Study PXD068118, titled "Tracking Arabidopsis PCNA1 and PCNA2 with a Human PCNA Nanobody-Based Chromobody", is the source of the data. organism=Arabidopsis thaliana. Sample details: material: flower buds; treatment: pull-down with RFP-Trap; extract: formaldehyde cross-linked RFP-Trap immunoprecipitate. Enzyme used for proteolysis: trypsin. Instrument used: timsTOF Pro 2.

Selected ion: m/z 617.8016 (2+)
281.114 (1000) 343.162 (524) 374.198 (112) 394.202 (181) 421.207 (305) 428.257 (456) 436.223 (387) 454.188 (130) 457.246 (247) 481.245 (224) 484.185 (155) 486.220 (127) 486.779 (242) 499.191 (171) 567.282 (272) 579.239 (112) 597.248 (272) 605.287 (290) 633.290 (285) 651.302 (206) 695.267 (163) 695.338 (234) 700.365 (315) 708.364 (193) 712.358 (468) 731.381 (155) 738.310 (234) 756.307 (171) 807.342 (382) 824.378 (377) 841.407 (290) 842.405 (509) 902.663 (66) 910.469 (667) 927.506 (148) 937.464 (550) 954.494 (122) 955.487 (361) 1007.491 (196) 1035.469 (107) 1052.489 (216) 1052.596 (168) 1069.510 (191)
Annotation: 281.114 (y2) | 343.162 (b3) | 394.202 (y3) | 486.220 (internal QEID) | 567.282 (b5-NH3) | 633.290 (y5-H2O) | 651.302 (y5) | 695.338 (b6-NH3) | 712.358 (b6) | 824.378 (b7-NH3) | 841.407 (b7) | 937.464 (b8-NH3) | 954.494 (b8) | 1052.489 (b9-NH3) | 1069.510 (b9)
Top candidate: LDNLQQEIDF, 99%
Chemical formula: C54H83N13O20
Calculated monoisotopic mass: 1233.5877 Da
Precursor error: +0.7 ppm
Matched intensity: 42%
Bonds covered: 6 of 9
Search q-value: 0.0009
Organism: Homo sapiens
Cleavage: one end was not made by the enzyme
Residues the ladder does not order: L1-N3, L4-Q5